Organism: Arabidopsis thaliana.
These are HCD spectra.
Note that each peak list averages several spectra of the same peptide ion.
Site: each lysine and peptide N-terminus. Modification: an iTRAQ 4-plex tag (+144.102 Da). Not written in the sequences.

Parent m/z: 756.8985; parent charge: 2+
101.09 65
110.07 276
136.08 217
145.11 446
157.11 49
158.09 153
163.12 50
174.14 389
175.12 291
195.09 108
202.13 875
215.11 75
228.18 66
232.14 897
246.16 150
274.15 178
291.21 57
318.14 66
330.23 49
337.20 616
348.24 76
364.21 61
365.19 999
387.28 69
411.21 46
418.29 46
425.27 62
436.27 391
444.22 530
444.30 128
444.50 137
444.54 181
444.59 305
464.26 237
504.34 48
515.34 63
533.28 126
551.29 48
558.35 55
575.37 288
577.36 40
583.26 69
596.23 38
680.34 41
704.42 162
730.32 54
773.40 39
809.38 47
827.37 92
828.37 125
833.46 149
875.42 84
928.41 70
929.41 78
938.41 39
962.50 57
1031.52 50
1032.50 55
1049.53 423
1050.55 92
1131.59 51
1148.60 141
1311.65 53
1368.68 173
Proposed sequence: GYVSEEEAGKR
Estimated confidence: secure, 99%
Close rivals: none in contention
Theoretical neutral mass: 1511.7824 Da
Explained intensity: 58%
Bonds covered: 9 of 10
Source protein: Protochlorophyllide reductase C, chloroplastic (PORC, O48741)
Position in protein: 337-347
Organism: Arabidopsis thaliana
Matched peaks: Y immonium at 136.08, intact tag at 145.11, y1-H2O at 157.11, y1-NH3 at 158.09, a1 at 174.14, y1 at 175.12, b1 at 202.13, int(GK) at 330.23, a2 at 337.20, b2 at 365.19, a3 at 436.27, b3 at 464.26, y3 at 504.34, b4-H2O at 533.28, b4 at 551.29, y4-NH3 at 558.35, y4 at 575.37, b5 at 680.34, y5 at 704.42, b6 at 809.38, y6 at 833.46, y7 at 962.50, y8-H2O at 1031.52, y8-NH3 at 1032.50, y8 at 1049.53, y8+i at 1050.55, y9 at 1148.60